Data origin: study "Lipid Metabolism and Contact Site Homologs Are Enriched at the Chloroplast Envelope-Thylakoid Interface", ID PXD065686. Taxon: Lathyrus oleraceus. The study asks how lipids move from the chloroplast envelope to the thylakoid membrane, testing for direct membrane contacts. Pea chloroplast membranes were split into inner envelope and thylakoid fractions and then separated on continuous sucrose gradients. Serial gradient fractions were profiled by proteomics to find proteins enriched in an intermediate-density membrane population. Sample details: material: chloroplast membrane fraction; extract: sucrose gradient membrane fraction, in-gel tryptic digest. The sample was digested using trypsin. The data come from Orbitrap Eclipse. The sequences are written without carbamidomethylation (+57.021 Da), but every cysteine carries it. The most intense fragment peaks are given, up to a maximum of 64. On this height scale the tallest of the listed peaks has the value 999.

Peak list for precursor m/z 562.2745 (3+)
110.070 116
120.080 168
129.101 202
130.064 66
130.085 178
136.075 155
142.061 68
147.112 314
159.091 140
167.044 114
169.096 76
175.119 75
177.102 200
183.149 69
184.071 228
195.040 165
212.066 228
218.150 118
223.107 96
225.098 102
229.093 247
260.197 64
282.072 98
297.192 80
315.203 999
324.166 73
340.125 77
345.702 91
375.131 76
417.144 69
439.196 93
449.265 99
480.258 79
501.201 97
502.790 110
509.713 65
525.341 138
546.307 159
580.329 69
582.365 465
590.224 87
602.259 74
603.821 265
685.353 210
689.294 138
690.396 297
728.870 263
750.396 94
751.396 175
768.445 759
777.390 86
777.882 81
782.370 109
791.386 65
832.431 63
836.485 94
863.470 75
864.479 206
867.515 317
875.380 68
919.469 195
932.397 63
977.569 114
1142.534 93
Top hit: NNSYDSHVWGPLPAK
Confidence in the match: near certain
Modifications: none | Error: +0.7 ppm | Explained intensity: 58% | Cleavages seen: 12 of 14 | Source protein: signal peptidase I (KIW84_070406, A0A9D4ZUE7) | Organism: Pisum sativum | Observed mass: 1683.802 Da | Order not shown by the fragments: P11-L12
Peak labels:
110.070 116 H immonium
120.080 168 ?
129.101 202 y(1)-H2O
130.064 66 ?
130.085 178 y(1)-NH3
136.075 155 Y immonium
142.061 68 ?
147.112 314 y(1)
159.091 140 W immonium
167.044 114 ?
169.096 76 internal-PA
175.119 75 ?
177.102 200 ?
183.149 69 ?
184.071 228 ?
195.040 165 ?
212.066 228 b(2)-NH3
218.150 118 y(2)
223.107 96 ?
225.098 102 internal-SH
229.093 247 b(2)
260.197 64 ?
282.072 98 ?
297.192 80 y(3)-H2O
315.203 999 y(3)
324.166 73 internal-SHV
340.125 77 internal-DSH
345.702 91 ?
375.131 76 ?
417.144 69 ?
439.196 93 internal-DSHV
449.265 99 ?
480.258 79 ?
501.201 97 ?
502.790 110 y(9)(2+)
509.713 65 ?
525.341 138 y(5)
546.307 159 y(10)(2+)
580.329 69 ?
582.365 465 y(6)
590.224 87 ?
602.259 74 ?
603.821 265 y(11)(2+)
685.353 210 y(12)(2+)
689.294 138 ?
690.396 297 ?
728.870 263 y(13)(2+)
750.396 94 ?
751.396 175 ?
768.445 759 y(7)
777.390 86 ?
777.882 81 ?
782.370 109 ?
791.386 65 ?
832.431 63 ?
836.485 94 ?
863.470 75 ?
864.479 206 ?
867.515 317 y(8)
875.380 68 ?
919.469 195 ?
932.397 63 ?
977.569 114 ?
1142.534 93 ?